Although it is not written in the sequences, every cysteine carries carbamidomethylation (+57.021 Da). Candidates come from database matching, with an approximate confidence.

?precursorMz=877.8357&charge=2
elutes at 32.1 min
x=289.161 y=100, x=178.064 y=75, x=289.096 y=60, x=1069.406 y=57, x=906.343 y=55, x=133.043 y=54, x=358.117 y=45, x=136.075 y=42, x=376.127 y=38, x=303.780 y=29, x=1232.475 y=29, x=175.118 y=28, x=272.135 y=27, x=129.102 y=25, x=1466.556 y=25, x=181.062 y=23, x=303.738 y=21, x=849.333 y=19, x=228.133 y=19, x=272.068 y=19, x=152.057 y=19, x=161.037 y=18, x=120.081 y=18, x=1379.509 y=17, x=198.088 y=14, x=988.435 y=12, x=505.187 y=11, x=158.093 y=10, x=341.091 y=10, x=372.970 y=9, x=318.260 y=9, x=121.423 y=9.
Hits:
1) CQSFYYGGCGGNDNR [0.99]
Molecular formula: C71H99N23O26S2; Precursor error: -0.3 ppm; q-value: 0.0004; Protein match: Papilin (Ppn, Q868Z9); Position in protein: 2026-2040; Species: Drosophila melanogaster; Residues whose order the peaks leave open: C1-Q2, G8-D13
Ions assigned: 289.16 = y2, 289.10 = b2, 1069.41 = y10, 906.34 = b7, 133.04 = a1, 358.12 = b3-18, 136.08 = imm(Y), 376.13 = b3, 1232.48 = y11, 175.12 = y1, 272.14 = y2-17, 1466.56 = y13, 849.33 = b6, 272.07 = b2-17, 120.08 = imm(F), 505.19 = b4-18, 158.09 = y1-17

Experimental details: The sample under study is from Drosophila melanogaster. The sample: extract: affinity pull-down. Proteins were proteolysed with trypsin. Setup: Q Exactive, HCD.